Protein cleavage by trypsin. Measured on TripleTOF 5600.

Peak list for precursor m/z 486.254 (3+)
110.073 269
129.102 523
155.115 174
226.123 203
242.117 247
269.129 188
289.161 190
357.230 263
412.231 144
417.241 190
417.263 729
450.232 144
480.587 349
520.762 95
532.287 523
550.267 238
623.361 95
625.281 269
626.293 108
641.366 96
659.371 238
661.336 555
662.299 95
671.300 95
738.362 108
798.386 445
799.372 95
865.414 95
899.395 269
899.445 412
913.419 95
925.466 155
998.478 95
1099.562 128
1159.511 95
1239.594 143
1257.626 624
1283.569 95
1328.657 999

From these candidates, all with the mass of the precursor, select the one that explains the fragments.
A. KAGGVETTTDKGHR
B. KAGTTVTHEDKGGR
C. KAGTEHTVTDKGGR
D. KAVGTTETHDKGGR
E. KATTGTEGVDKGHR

KAGTTVTHEDKGGR, option B.

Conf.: confident, 99%
Fragment ions:
y3: 289.161
y4: 417.263
y5: 532.287
y6: 661.336
y7: 798.386
y8: 899.445
y8++: 450.232
y9: 998.478
y10: 1099.562
y10++: 550.267
y12: 1257.626
y13: 1328.657
b7: 659.371
b9: 925.466
b10++: 520.762
y12-H2O: 1239.594
b7-H2O: 641.366
prec-NH3+++: 480.587
imm. H: 110.073